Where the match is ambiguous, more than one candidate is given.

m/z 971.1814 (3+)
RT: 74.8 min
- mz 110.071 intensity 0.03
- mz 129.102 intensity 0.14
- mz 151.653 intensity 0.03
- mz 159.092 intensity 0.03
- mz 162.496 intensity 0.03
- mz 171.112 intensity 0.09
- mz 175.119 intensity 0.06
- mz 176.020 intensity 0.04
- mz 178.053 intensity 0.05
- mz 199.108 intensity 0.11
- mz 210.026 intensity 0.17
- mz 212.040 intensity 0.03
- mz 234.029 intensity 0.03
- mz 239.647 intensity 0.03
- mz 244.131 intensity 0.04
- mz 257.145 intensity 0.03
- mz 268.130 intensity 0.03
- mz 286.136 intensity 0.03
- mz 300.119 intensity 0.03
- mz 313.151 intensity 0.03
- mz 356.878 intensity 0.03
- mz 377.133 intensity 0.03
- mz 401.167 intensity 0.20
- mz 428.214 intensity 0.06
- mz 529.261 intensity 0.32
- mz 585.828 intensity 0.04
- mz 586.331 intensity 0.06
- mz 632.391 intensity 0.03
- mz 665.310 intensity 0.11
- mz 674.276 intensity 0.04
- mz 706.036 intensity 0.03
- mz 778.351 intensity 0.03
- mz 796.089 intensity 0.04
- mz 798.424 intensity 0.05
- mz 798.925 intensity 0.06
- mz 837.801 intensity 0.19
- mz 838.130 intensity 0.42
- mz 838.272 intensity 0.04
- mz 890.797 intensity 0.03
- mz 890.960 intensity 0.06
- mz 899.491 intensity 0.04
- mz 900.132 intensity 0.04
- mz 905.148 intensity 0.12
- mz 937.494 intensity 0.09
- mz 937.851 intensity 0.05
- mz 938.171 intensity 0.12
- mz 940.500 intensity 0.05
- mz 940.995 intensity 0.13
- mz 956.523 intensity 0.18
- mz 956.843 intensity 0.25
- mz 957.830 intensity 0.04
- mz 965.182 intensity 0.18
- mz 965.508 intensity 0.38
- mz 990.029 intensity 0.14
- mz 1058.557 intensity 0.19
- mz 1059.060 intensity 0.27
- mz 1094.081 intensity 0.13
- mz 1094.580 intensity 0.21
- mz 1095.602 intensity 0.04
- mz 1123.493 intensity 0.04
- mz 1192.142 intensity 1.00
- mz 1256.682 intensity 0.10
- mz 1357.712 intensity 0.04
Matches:
- TPSDKPVAHVVANPQAEGQLQWLNRR (0.90)
Precursor mass error: +0.4 ppm | Share of listed intensity explained: 59% | Backbone bonds with an ion: 13 of 25 | Species: Homo sapiens | Observed mass: 2910.522 Da | Order not fixed by the main ion series: P6-V7, A12-N13, P14-E17, G18-R25
Assigned peaks:
mz,ion
110.071,imm(H)
159.092,imm(W)
171.112,a2
175.119,y1
199.108,b2
244.131,int(DK)
268.130,b3-18
286.136,b3
300.119,int(PSD)
401.167,b4
428.214,int(PSDK)
529.261,b5
585.828,y9^2+
798.424,y13^2+
798.925,y13^2+ isotope
890.960,y15^2+
905.148,y24^3+
937.494,y25^3+
940.500,y16^2+
965.182,precursor-18^3+
965.508,precursor-17^3+
990.029,y17^2+
1058.557,y18^2+
1059.060,y18^2+ isotope
1094.081,y19^2+
1094.580,y19^2+ isotope
1192.142,y21^2+

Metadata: In terms of species, the sample is from Homo sapiens. Sample conditions: material: UPS1 protein standard spike-in; dose: 600 fmol UPS1; method: Q Exactive shotgun LC-MS/MS. Peptides were produced with trypsin as the protease. Frag. method: HCD.